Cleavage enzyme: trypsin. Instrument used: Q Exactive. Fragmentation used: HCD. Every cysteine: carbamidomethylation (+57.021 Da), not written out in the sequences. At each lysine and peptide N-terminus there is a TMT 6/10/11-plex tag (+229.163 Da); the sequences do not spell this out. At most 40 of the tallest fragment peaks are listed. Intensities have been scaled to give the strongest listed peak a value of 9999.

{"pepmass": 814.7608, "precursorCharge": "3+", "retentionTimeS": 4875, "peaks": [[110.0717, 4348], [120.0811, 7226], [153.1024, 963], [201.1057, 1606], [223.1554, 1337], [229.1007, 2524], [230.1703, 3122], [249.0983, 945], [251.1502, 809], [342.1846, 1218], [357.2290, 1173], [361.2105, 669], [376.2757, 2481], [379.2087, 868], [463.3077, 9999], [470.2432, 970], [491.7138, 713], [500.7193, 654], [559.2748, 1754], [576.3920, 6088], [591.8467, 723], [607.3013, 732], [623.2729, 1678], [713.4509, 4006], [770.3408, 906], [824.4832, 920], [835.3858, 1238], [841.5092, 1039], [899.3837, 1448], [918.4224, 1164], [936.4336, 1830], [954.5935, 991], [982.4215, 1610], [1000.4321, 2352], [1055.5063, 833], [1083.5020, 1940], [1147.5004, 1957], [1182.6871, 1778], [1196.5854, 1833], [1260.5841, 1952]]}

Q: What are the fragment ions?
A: y2 463.3077, imm. F 120.0811, y3 576.3920, imm. H 110.0717, y4 713.4509, tag ion 230.1703, internal PM 229.1007, y1 376.2757, b6 1000.4321, b7 1147.5004, b8 1260.5841, b7-CH4SO 1083.5020, b8-CH4SO 1196.5854, b6-CH4SO 936.4336, y8 1182.6871, b3-CH4SO 559.2748, b3 623.2729, b6-H2O 982.4215, internal PM-CO 201.1057, b5 899.3837, y2-H2O 2+ 223.1554, b5-CH4SO 835.3858, internal LPM 342.1846, y4 2+ 357.2290, y5 841.5092, y6 954.5935, internal PMLQ 470.2432, y5-NH3 824.4832, b4 770.3408, internal LQH 379.2087, internal HI 251.1502, internal PMLQH 607.3013, y8 2+ 591.8467, b1 361.2105

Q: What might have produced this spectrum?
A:
1. MM[Oxidation]DFETFLPMLQHISK (fairly confident)
2. M[Oxidation]MDFETFLPMLQHISK (doubtful)

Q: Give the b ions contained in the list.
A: b1, b3, b4, b5, b6, b7 and b8.

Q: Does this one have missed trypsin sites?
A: It has none.